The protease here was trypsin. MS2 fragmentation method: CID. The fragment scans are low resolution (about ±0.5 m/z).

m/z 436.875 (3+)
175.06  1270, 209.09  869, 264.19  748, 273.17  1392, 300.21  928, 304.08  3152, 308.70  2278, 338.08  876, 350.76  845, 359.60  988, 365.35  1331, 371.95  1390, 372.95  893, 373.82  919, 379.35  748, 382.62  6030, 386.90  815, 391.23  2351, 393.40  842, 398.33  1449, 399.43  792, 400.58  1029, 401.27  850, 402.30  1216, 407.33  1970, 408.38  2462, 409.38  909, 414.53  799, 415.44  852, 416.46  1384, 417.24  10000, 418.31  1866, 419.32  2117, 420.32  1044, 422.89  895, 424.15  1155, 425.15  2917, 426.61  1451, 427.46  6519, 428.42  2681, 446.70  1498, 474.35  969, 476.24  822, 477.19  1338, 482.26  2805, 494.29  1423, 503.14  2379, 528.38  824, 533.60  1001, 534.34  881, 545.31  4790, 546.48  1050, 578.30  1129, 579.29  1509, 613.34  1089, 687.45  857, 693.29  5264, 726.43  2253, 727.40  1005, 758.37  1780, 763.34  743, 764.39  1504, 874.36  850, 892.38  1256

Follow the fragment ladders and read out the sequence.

Converting the precursor at m/z 436.875 (3+) to neutral mass gives 1307.603 Da.

Series: y; read from: C-terminus; start: water plus a proton (19.018):
y1 175.06: +156.04 = R
y2 304.08: +129.02 = E
y3 417.24: +113.16 = L/I
y4 545.31: +128.07 = K/Q
MH+ exceeds the last y ion by 763.30, corresponding to residues not identified by this step

The b series goes from the N-terminus, and its starting value is a proton (1.007):
b? 477.19: +476.18 = residues not identified by this step
b? 578.30: +101.11 = T
b? 693.29: +114.99 = D
b? 764.39: +71.10 = A
b? 892.38: +127.99 = K/Q
Last b ion to whole peptide (MH+, less water): 398.22 = residues not identified by this step

Putting the steps together: [476.18]TDA(K/Q)LER. This is not a full sequence. I and L are not distinguished.

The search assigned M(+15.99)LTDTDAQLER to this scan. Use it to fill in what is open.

M(+15.99)LTD weighs 476.194, for the gap of 476.18.
The whole peptide comes to 1307.603 Da, against 1307.603 measured.

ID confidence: 0.99
Ion assignments: {"y1": 175.06, "y4-H2O^2+": 264.19, "y4^2+": 273.17, "y2": 304.08, "y5^2+": 308.70, "b7-H2O^2+": 373.82, "b7^2+": 382.62, "y3": 417.24, "y3 13C": 418.31, "b8^2+": 446.70, "y8^2+": 474.35, "b4": 477.19, "b9^2+": 503.14, "y4": 545.31, "y4 13C": 546.48, "b5": 578.30, "b6": 693.29, "b7": 764.39, "b8-H2O": 874.36, "b8": 892.38}